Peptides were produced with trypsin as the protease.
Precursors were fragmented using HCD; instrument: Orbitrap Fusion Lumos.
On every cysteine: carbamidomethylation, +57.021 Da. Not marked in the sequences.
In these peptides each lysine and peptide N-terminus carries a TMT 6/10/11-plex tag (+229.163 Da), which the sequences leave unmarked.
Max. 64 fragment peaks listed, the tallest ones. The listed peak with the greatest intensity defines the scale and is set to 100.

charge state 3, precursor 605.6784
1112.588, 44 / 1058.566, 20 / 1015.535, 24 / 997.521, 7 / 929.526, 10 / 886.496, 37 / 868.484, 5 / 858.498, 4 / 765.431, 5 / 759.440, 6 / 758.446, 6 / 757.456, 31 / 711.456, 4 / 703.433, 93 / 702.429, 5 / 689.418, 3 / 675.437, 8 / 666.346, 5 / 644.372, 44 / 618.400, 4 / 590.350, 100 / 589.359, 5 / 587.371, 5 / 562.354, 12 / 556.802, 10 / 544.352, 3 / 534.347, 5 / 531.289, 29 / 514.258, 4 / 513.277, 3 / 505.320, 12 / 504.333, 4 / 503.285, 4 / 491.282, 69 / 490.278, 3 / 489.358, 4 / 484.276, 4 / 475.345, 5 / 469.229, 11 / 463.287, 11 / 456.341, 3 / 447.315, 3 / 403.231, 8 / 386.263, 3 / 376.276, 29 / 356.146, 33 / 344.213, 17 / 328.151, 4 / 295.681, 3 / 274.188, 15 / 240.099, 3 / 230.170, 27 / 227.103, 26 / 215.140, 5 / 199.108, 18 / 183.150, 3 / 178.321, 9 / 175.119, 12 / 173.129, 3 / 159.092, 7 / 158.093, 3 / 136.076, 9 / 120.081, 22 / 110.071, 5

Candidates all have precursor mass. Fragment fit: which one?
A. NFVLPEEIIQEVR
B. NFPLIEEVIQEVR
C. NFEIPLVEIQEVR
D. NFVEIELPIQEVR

A = NFVLPEEIIQEVR.

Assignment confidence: very high, 99%
Peak annotations: Imm-F (120.081), y1-17 (158.093), y1 (175.119), int. PE-28 (199.108), int. PE (227.103), tag ion (230.170), y2 (274.188), b1 (344.213), int. PEE (356.146), y3 (403.231), a2 (463.287), int. LPEE (469.229), int. EIIQ (484.276), b2 (491.282), y4-18 (513.277), y4-17 (514.258), y4 (531.289), y9^2 (556.802), a3 (562.354), b3 (590.350), y5 (644.372), a4 (675.437), b4 (703.433), y6 (757.456), y7-18 (868.484), y7 (886.496), b6 (929.526), y8-18 (997.521), y8 (1015.535), b7 (1058.566), y9 (1112.588)